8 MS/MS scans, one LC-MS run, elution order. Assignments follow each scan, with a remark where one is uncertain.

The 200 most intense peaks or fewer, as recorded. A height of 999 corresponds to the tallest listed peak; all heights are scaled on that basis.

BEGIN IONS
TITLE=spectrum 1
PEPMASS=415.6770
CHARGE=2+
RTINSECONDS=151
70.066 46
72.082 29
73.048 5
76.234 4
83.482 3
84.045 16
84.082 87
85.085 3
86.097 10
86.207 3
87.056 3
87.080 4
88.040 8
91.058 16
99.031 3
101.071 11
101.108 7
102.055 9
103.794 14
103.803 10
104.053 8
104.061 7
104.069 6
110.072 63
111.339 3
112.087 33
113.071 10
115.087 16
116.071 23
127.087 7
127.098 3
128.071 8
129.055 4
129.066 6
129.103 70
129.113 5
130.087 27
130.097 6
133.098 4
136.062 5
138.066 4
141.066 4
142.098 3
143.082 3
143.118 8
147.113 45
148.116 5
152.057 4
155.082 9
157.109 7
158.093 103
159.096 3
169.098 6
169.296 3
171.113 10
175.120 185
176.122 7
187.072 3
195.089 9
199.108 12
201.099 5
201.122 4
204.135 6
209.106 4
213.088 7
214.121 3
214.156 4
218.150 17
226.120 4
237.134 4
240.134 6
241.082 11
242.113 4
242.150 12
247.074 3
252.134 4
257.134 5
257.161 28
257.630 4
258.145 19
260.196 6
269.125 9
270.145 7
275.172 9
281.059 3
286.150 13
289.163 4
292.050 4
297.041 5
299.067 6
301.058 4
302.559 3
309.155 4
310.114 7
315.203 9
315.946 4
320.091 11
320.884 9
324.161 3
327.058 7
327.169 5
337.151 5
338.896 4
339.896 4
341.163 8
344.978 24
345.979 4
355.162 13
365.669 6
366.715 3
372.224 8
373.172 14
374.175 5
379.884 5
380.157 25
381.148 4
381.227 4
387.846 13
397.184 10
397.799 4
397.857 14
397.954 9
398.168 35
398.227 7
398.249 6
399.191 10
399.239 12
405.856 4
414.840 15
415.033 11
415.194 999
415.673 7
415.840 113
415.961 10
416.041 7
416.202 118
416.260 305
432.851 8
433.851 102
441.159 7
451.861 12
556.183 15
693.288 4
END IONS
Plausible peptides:
1) HGDMDQK (0.40)
Labelled peaks:
- 84.045: Imm-Q-NH3
- 84.082: Imm-K-NH3
- 85.085: Imm-K-NH3 M+1
- 88.040: Imm-D
- 101.071: Imm-Q
- 101.108: Imm-K
- 104.053: Imm-M
- 110.072: Imm-H
- 129.103: y1-H2O
- 130.087: y1-NH3
- 147.113: y1
- 148.116: y1 M+1
- 195.089: b2
- 257.161: y2-H2O
- 258.145: y2-NH3
- 275.172: y2
- 310.114: b3
- 373.172: y3-NH3
- 374.175: y3-NH3 M+1
- 441.159: b4
- 556.183: b5
- 693.288: y6

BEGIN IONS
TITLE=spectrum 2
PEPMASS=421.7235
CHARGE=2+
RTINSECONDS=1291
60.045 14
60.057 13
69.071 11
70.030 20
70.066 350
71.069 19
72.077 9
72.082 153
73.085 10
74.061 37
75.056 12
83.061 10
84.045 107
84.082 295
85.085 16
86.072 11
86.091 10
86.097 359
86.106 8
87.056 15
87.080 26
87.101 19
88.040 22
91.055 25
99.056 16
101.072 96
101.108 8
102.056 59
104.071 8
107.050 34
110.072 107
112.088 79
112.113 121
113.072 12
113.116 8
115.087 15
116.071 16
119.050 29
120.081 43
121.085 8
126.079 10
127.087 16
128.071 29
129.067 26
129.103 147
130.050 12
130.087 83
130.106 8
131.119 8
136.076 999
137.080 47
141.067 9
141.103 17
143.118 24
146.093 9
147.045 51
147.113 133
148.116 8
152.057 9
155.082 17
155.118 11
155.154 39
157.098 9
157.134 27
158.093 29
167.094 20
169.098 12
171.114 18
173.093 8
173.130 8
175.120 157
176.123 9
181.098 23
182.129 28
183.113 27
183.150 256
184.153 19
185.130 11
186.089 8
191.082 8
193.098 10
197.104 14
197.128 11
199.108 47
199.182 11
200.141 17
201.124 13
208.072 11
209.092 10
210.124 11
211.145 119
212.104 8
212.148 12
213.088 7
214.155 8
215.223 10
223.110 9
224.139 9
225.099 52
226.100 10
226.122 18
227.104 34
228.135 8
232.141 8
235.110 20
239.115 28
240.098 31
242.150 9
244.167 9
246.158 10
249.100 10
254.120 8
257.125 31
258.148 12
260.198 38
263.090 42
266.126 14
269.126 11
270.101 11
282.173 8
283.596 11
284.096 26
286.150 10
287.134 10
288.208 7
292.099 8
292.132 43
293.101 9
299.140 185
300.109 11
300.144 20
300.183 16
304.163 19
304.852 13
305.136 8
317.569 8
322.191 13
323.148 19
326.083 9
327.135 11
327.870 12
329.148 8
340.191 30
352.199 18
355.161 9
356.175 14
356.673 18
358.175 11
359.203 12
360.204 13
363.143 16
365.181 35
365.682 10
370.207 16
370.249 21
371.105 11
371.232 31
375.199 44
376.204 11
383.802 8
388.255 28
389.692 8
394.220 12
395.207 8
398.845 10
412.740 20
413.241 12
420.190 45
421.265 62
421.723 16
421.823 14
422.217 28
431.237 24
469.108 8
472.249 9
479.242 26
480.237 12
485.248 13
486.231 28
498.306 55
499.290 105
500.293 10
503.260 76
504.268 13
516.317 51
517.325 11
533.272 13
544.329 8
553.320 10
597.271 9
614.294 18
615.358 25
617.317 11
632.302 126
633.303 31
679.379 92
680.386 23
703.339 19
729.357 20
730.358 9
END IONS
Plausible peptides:
1) LPEAQQ[+0.9840]R (0.55)
Labelled peaks:
- 70.066: Imm-P
- 71.069: Imm-P M+1
- 84.045: Imm-E-H2O
- 86.097: Imm-L/I
- 101.072: Imm-Q
- 102.056: Imm-E
- 112.088: Imm-R-NH3
- 158.093: y1-NH3
- 175.120: y1
- 176.123: y1 M+1
- 183.150: a2
- 184.153: a2 M+1
- 211.145: b2
- 212.148: b2 M+1
- 286.150: y2-H2O
- 287.134: y2-NH3
- 304.163: y2
- 329.148: int. EAQ
- 340.191: b3
- 356.175: y6-H2O++
- 365.181: y6++
- 365.682: y6++ M+1
- 421.723: prec++
- 485.248: y4-H2O
- 486.231: y4-NH3
- 503.260: y4
- 504.268: y4 M+1
- 614.294: y5-H2O
- 632.302: y5
- 633.303: y5 M+1
- 729.357: y6
- 730.358: y6 M+1

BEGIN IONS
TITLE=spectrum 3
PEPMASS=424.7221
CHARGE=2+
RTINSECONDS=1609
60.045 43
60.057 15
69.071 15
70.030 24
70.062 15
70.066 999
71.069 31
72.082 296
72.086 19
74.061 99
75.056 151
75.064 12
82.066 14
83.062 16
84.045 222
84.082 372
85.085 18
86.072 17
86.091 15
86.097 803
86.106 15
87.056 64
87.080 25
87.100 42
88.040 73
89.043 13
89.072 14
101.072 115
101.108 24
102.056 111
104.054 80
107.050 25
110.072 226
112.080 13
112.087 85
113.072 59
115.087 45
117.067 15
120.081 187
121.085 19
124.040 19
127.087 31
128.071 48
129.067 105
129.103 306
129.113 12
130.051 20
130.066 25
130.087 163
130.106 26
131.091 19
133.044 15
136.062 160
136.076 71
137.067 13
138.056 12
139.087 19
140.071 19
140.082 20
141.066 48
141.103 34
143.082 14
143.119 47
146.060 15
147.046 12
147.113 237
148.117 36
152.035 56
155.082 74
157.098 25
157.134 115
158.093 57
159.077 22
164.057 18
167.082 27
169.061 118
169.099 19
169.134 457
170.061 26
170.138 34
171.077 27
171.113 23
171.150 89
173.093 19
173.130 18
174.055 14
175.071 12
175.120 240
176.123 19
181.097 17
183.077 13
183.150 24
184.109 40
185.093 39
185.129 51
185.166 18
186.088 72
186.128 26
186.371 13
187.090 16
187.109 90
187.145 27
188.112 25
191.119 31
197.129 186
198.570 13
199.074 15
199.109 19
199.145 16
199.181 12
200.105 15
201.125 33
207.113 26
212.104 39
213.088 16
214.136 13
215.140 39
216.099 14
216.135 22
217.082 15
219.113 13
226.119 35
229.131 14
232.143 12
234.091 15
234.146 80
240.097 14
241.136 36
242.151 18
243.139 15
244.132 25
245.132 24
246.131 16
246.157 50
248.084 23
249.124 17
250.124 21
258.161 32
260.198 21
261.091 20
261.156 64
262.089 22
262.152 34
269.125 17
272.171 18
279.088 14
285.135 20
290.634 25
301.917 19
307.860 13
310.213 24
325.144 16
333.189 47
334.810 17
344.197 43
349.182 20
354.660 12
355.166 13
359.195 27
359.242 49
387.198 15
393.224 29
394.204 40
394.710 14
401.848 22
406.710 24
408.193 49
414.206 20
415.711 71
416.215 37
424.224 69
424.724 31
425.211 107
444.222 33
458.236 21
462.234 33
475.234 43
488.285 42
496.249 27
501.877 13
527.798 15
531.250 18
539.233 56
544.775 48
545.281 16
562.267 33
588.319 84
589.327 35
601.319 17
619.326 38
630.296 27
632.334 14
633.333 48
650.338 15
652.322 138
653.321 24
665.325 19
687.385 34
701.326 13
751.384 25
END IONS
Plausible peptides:
1) PVLMM[+15.9949]NK (0.85)
2) PVLM[+15.9949]MNK (0.05)
Labelled peaks (first sequence):
- 70.066: Imm-P
- 71.069: Imm-P M+1
- 72.082: Imm-V
- 84.082: Imm-K-NH3
- 85.085: Imm-K-NH3 M+1
- 86.097: Imm-L/I
- 87.056: Imm-N
- 101.108: Imm-K
- 104.054: Imm-M
- 129.103: y1-H2O
- 130.087: y1-NH3
- 131.091: y1-NH3 M+1
- 147.113: y1
- 148.117: y1 M+1
- 169.134: a2
- 170.138: a2 M+1
- 197.129: b2
- 244.132: y2-NH3
- 245.132: int. LM
- 261.156: y2
- 310.213: b3
- 344.197: y3-CH4SO
- 408.193: y3
- 424.724: prec++
- 475.234: y4-CH4SO
- 539.233: y4
- 588.319: y5-CH4SO
- 589.327: y5-CH4SO M+1
- 652.322: y5
- 653.321: y5 M+1
- 687.385: y6-CH4SO
- 751.384: y6

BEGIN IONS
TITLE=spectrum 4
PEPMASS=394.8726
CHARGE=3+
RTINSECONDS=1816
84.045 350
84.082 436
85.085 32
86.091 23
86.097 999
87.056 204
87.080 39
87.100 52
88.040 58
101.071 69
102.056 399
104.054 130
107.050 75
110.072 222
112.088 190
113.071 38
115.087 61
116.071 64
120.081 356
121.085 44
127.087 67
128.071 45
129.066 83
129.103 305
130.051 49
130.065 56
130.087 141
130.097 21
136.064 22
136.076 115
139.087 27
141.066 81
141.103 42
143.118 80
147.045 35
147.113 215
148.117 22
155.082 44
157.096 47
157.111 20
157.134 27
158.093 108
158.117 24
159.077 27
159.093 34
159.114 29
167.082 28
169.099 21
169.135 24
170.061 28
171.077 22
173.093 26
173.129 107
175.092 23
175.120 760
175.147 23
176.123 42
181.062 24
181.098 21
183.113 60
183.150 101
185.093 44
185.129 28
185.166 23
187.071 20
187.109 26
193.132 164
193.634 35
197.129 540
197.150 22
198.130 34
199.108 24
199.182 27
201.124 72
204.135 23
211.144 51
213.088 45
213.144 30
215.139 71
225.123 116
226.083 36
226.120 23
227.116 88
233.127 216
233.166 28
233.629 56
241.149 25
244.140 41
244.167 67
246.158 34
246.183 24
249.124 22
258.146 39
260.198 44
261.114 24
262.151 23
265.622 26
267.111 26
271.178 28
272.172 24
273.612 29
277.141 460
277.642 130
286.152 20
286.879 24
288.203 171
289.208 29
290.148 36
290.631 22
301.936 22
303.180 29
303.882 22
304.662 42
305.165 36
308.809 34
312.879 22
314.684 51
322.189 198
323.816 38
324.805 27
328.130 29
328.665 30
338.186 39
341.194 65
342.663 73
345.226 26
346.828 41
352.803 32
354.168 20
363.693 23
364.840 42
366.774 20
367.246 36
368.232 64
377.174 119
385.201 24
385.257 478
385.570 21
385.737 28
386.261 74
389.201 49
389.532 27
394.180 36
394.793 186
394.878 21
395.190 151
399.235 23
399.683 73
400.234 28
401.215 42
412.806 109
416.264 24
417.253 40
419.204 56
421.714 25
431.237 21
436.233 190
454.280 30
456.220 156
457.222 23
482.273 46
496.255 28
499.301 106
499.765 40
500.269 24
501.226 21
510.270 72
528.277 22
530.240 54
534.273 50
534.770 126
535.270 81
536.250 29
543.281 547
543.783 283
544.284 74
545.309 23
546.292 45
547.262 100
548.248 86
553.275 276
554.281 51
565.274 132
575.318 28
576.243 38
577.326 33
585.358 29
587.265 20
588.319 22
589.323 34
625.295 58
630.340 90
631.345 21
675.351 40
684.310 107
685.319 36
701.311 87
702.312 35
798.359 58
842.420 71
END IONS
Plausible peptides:
1) PSRPDMNPIR (0.99)
Labelled peaks:
- 86.097: Imm-L/I
- 87.056: Imm-N
- 87.100: Imm-L/I M+1
- 88.040: Imm-D
- 104.054: Imm-M
- 112.088: Imm-R-NH3
- 157.096: a2
- 157.111: y1-H2O
- 158.093: y1-NH3
- 167.082: b2-H2O
- 175.120: y1
- 176.123: y1 M+1
- 183.150: int. PI-CO
- 185.093: b2
- 193.132: y3++
- 193.634: y3++ M+1
- 211.144: int. PI
- 213.088: int. PD
- 244.140: int. SR
- 271.178: y2-NH3
- 277.141: b5++
- 277.642: b5++ M+1
- 288.203: y2
- 289.208: y2 M+1
- 341.194: b3
- 342.663: b6++
- 367.246: y3-H2O
- 368.232: y3-NH3
- 385.257: y3
- 386.261: y3 M+1
- 389.201: prec-NH3+++
- 389.532: prec-NH3+++ M+1
- 399.683: b7++
- 421.714: y7++
- 456.220: int. SRPD
- 457.222: int. SRPD M+1
- 482.273: y4-NH3
- 499.301: y4
- 499.765: y8++
- 500.269: y8++ M+1
- 534.273: y9-H2O++
- 534.770: y9-NH3++
- 535.270: y9-NH3++ M+1
- 536.250: b5-NH3
- 543.281: y9++
- 543.783: y9++ M+1
- 544.284: y9++ M+2
- 553.275: b5
- 554.281: b5 M+1
- 630.340: y5
- 631.345: y5 M+1
- 684.310: b6
- 685.319: b6 M+1
- 798.359: b7
- 842.420: y7

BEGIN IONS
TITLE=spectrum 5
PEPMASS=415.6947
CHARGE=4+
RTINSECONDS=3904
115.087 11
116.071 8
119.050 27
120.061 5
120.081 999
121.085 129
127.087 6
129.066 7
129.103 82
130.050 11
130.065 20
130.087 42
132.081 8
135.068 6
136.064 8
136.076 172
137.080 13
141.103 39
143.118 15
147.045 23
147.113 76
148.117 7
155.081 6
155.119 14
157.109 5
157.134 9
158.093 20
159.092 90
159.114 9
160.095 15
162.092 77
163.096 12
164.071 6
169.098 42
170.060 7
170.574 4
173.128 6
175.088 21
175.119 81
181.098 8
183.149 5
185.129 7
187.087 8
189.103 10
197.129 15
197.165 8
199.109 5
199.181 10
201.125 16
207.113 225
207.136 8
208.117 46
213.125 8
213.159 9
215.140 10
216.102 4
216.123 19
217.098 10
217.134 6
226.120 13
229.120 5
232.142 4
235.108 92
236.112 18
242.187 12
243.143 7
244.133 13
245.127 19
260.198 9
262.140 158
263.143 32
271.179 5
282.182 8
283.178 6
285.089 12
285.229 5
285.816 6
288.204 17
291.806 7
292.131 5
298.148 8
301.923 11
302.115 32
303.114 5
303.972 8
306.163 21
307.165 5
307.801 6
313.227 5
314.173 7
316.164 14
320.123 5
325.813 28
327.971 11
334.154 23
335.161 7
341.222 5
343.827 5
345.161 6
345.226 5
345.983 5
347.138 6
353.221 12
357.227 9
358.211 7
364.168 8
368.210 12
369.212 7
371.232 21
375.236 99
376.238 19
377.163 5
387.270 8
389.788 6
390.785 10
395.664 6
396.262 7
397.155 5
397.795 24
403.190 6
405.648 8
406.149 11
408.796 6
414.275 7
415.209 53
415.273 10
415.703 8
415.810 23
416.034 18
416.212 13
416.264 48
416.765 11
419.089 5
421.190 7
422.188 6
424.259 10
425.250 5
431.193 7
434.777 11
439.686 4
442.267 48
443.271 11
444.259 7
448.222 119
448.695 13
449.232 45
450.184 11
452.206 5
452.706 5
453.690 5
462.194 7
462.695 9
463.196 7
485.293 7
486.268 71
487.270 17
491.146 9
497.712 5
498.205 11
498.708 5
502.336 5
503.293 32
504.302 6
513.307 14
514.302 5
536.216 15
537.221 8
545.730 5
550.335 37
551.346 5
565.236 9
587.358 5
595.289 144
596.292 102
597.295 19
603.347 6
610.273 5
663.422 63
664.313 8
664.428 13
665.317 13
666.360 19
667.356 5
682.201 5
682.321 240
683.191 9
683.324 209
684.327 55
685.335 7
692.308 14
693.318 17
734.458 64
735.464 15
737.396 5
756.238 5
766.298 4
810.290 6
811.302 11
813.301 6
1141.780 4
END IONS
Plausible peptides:
1) KLEAAEDIAYQLSR + an iron(III) ion in place of three protons (+52.911 Da) (site open) (0.75)
Labelled peaks:
- 136.076: Imm-Y
- 137.080: Imm-Y M+1
- 157.109: y1-H2O
- 158.093: y1-NH3
- 175.119: y1
- 213.125: b4-NH3++
- 242.187: b2
- 243.143: y4-H2O++
- 245.127: y2-NH3
- 353.221: b3-H2O
- 357.227: y3-H2O
- 358.211: y3-NH3
- 371.232: b3
- 375.236: y3
- 376.238: y3 M+1
- 405.648: b7++
- 414.275: a4
- 424.259: b4-H2O
- 442.267: b4
- 443.271: b4 M+1
- 462.194: b8++
- 486.268: y4-NH3
- 487.270: y4-NH3 M+1
- 497.712: b9++
- 503.293: y4
- 513.307: b5
- 666.360: y5
- 737.396: y6
- 810.290: b7

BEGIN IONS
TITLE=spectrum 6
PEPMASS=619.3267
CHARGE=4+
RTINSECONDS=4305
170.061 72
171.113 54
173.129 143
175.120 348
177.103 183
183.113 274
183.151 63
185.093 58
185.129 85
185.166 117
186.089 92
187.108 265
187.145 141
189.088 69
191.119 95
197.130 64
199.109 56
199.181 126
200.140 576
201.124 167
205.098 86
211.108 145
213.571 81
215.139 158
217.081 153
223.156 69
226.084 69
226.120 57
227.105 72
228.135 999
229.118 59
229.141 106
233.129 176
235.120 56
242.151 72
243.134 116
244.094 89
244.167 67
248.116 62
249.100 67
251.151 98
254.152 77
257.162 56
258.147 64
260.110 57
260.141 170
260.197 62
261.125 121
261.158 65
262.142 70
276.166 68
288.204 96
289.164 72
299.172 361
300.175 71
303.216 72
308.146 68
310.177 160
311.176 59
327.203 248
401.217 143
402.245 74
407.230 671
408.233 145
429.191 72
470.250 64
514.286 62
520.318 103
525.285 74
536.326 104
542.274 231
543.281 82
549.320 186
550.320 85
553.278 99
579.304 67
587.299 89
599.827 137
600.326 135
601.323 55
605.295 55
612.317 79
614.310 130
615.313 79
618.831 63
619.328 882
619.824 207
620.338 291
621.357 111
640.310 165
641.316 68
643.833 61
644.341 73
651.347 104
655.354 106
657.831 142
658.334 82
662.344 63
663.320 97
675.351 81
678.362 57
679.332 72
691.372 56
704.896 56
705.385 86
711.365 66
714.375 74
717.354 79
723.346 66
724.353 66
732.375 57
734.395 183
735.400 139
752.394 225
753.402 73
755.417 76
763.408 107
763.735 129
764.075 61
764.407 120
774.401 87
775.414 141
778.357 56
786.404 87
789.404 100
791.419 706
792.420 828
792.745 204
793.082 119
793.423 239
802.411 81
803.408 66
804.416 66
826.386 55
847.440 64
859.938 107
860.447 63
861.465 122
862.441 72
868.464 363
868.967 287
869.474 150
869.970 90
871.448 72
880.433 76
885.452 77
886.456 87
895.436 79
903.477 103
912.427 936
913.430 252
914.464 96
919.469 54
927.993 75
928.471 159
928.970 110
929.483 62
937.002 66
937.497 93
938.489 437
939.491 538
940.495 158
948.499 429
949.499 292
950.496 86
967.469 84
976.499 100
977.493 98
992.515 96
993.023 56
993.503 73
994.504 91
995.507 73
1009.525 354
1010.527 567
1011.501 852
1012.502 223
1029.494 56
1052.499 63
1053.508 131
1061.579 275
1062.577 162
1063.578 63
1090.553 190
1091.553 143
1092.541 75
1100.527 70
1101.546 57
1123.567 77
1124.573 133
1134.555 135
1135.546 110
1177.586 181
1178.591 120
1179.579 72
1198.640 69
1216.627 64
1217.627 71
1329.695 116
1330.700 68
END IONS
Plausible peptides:
1) VSSSIQHPETPLHISGFHLPYK (0.99)
Labelled peaks:
- 187.108: b2
- 258.147: int. ISG
- 310.177: y2
- 407.230: y3
- 408.233: y3 M+1
- 429.191: int. SGFH
- 520.318: y4
- 579.304: y15+++
- 599.827: y10++
- 600.326: y10++ M+1
- 619.328: prec++++
- 675.351: int. PETPLH
- 704.896: y12++
- 705.385: y18+++
- 734.395: y19+++
- 755.417: y13++
- 763.408: y20+++
- 792.420: y21+++
- 859.938: y15-NH3++
- 860.447: y15-NH3++ M+1
- 861.465: y7
- 868.464: y15++
- 868.967: y15++ M+1
- 869.474: y15++ M+2
- 869.970: y15++ M+3
- 927.993: y16-H2O++
- 928.471: y16-NH3++
- 928.970: y16-NH3++ M+1
- 937.002: y16++
- 937.497: y16++ M+1
- 948.499: y8
- 949.499: y8 M+1
- 950.496: y8 M+2
- 992.515: y17-NH3++
- 993.023: y17-NH3++ M+1
- 1061.579: y9
- 1062.577: y9 M+1
- 1063.578: y9 M+2
- 1198.640: y10

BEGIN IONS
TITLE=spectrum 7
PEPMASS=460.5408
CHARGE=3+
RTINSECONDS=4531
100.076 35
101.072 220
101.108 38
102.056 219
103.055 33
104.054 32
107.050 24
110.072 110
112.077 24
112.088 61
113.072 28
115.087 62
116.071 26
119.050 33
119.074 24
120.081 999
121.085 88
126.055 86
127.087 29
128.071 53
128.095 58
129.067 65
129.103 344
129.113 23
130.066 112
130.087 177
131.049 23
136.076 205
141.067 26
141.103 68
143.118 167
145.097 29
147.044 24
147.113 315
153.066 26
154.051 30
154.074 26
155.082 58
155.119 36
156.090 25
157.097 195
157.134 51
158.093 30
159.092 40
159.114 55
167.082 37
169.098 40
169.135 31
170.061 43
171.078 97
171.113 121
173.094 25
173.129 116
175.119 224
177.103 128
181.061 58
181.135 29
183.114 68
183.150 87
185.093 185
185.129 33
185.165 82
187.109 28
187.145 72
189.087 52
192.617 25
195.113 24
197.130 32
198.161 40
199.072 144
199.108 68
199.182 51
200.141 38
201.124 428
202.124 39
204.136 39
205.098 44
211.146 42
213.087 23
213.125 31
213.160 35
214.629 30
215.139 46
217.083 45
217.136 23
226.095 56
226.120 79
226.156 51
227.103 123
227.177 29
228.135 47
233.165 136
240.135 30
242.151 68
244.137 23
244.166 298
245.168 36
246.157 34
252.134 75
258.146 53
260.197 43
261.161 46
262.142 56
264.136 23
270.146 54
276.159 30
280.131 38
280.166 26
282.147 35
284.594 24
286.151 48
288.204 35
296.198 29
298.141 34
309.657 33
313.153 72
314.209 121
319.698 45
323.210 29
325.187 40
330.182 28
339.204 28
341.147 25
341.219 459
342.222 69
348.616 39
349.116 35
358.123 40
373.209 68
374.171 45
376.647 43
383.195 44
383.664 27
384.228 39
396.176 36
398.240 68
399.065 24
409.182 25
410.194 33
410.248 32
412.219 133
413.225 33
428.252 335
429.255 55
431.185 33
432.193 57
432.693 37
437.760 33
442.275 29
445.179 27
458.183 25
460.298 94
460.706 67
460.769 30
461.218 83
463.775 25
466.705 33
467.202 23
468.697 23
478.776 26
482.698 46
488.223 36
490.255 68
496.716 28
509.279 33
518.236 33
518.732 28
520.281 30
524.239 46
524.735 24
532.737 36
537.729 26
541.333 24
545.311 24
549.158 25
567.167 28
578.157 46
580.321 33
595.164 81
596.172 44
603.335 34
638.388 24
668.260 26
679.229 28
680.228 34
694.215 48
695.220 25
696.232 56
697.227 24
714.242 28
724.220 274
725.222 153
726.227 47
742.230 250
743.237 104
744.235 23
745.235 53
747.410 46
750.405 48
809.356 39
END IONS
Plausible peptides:
1) ESVPEFPLSPPK and an iron(III) ion in place of three protons (+52.911 Da), position not fixed by the fragments (0.90)
Labelled peaks:
- 101.108: Imm-K
- 102.056: a1
- 120.081: Imm-F
- 121.085: Imm-F M+1
- 129.103: y1-H2O
- 130.087: y1-NH3
- 147.113: y1
- 171.113: y3++
- 189.087: a2
- 199.072: b2-H2O
- 214.629: y4++
- 217.083: b2
- 226.156: y2-H2O
- 244.166: y2
- 245.168: y2 M+1
- 264.136: int. SPP-H2O
- 282.147: int. SPP
- 298.141: b3-H2O
- 319.698: y6++
- 323.210: y3-H2O
- 341.219: y3
- 342.222: y3 M+1
- 384.228: y7-H2O++
- 428.252: y4
- 429.255: y4 M+1
- 532.737: y9++
- 541.333: y5
- 567.167: a5
- 595.164: b5
- 596.172: b5 M+1
- 638.388: y6
- 724.220: b6-H2O
- 725.222: b6-H2O M+1
- 726.227: b6-H2O M+2
- 742.230: b6
- 743.237: b6 M+1
- 744.235: b6 M+2

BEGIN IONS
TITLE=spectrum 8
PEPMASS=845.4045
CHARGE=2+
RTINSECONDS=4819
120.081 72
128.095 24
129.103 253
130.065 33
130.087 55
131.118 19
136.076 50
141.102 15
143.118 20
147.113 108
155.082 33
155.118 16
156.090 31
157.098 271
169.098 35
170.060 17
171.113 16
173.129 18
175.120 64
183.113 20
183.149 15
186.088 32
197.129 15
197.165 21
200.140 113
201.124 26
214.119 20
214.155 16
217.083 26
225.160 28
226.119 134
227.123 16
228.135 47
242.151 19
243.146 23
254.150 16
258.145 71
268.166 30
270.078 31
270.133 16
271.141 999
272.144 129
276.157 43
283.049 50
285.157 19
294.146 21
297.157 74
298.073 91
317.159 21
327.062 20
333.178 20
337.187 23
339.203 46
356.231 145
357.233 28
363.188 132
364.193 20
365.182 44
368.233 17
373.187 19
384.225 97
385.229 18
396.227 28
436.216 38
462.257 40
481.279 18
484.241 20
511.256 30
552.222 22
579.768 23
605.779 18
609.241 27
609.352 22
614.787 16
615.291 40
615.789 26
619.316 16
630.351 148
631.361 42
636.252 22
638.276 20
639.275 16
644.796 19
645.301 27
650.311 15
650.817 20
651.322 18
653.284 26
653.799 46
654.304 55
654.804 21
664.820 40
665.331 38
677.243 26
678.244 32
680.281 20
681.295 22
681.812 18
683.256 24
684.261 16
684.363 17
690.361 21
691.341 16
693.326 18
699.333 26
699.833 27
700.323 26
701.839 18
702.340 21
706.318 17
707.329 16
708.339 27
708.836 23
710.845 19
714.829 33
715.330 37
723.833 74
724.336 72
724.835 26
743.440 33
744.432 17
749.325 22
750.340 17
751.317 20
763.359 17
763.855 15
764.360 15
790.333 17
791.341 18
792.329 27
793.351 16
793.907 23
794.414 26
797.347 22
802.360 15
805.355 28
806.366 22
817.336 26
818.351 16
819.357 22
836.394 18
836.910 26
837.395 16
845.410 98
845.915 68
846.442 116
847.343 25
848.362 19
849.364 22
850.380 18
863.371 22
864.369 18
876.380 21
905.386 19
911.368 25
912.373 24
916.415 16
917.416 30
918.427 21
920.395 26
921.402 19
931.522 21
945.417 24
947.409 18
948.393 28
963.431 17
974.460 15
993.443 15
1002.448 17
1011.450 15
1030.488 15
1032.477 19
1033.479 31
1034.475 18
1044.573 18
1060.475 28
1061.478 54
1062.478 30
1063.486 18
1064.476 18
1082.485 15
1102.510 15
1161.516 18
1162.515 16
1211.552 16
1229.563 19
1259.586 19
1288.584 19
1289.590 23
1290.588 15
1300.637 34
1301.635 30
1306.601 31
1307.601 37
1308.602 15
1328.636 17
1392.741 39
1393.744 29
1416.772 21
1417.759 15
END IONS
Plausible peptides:
1) GVNLPGAAVDLPAVSEK with an iron(III) ion in place of three protons (+52.911 Da); the site is not settled (0.90)
Labelled peaks:
- 129.103: a2
- 130.087: y1-NH3
- 141.102: int. PA-CO
- 143.118: int. AV-CO
- 147.113: y1
- 155.082: int. PG
- 157.098: b2
- 169.098: int. PA
- 171.113: int. AV
- 200.140: int. NL-CO
- 214.119: int. VN
- 217.083: int. SE
- 226.119: int. PGA
- 227.123: int. PGA M+1
- 228.135: int. NL
- 242.151: int. AAV
- 243.146: a3
- 258.145: y2-H2O
- 268.166: int. LPG
- 271.141: b3
- 272.144: b3 M+1
- 276.157: y2
- 297.157: int. PGAA
- 339.203: int. LPGA
- 356.231: a4
- 357.233: a4 M+1
- 363.188: y3
- 364.193: y3 M+1
- 384.225: b4
- 385.229: b4 M+1
- 396.227: int. PGAAV
- 462.257: y4
- 481.279: b5
- 484.241: int. PAVSE
- 630.351: y6
- 644.796: y13-H2O++
- 645.301: y13-H2O++ M+1
- 653.799: y13++
- 654.304: y13++ M+1
- 654.804: y13++ M+2
- 845.410: prec++
- 845.915: prec++ M+1
- 911.368: y8
- 912.373: y8 M+1
- 1032.477: a11
- 1060.475: b11
- 1288.584: y13-H2O
- 1289.590: y13-H2O M+1
- 1290.588: y13-H2O M+2

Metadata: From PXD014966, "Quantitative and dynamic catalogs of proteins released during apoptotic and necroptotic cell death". The sample comes from Homo sapiens. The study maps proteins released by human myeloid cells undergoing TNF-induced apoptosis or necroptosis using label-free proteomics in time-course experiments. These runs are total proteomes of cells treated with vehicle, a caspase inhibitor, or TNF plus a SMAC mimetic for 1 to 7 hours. Sample details: time: 7 h; method: label-free. Proteolytic enzyme: trypsin. MS2 fragmentation method: HCD.